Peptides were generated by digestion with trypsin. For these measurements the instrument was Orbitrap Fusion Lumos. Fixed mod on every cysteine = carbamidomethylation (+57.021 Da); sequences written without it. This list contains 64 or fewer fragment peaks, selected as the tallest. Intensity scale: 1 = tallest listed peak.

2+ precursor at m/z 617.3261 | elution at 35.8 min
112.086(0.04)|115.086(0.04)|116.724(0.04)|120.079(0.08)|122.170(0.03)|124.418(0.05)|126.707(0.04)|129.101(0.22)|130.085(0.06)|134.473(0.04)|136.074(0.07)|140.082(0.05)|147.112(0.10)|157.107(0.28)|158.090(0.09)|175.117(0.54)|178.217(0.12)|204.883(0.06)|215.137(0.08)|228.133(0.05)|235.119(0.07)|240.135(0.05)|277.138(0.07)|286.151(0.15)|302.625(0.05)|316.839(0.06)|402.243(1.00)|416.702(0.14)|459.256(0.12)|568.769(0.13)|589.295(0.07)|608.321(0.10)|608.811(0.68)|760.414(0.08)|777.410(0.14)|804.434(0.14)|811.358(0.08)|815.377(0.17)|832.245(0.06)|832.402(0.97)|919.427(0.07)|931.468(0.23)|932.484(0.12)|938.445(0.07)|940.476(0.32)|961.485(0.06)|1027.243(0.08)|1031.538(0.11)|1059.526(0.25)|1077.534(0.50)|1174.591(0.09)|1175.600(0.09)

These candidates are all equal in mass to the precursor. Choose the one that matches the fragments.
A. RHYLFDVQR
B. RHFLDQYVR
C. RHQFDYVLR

RHYLFDVQR, choice A. Matching the b and y ions to the spectrum gives 8 for A, 4 for B and 4 for C.

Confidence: firm
Annotated peaks: [(112.086, "imm R-NH3"), (120.079, "imm F"), (136.074, "imm Y"), (157.107, "y1-H2O"), (158.090, "y1-NH3"), (175.117, "y1"), (228.133, "internal VQ"), (277.138, "b2-NH3"), (286.151, "y2-NH3"), (402.243, "y3"), (416.702, "b6^2+"), (608.321, "p-H2O^2+"), (608.811, "p-NH3^2+"), (777.410, "y6"), (815.377, "b6-NH3"), (832.402, "b6"), (931.468, "b7"), (940.476, "y7"), (1031.538, "a8"), (1059.526, "b8"), (1077.534, "y8")]